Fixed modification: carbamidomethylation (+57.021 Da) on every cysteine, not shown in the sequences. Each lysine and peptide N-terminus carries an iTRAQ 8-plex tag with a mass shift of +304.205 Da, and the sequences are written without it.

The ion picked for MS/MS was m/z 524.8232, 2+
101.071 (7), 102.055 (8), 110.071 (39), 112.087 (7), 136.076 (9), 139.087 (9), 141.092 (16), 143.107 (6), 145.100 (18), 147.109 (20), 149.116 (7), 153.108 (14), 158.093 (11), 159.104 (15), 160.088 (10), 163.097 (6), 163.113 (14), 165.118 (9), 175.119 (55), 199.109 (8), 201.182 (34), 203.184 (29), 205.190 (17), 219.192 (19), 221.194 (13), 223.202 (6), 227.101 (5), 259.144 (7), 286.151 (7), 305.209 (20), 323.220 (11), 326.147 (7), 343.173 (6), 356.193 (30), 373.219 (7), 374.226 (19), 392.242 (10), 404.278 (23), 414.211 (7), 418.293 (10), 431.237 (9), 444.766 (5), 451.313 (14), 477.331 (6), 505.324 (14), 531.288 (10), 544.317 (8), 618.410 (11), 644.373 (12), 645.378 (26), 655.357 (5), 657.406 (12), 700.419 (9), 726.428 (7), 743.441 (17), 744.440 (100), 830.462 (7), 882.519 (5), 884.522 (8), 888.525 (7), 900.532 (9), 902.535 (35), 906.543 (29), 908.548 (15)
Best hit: SLLAGQR
Certainty: high, 90%
Molecular formula: C38[13C]7H81N14[15N]O13
Error: -2.4 ppm
Explained intensity: 20%
Source protein: Nuclear factor NF-kappa-B p100 subunit (NFKB2, A0A452FBW1)
Location: 473-479
Taxon: Capra hircus
Order not shown by the fragments: A4-Q6
Marked peaks:
175.12	y_1
305.21	cleaved tag
505.32	b_2
657.41	y_6
158.09	y_1-NH3
618.41	b_3
392.24	b_1
431.24	y_4
544.32	y_5
101.07	imm(Q)
286.15	y_2-NH3
414.21	y_4-NH3
112.09	imm(R-NH3)
477.33	a_2
343.17	y_3-NH3

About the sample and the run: Sample: Capra hircus. Conditions of this sample: strain: Anhui white goat; material: ovary; itraq mix: prepubertal and pubertal ovaries. Protease for the digest: trypsin. Mass spectrometer used: Q Exactive HF.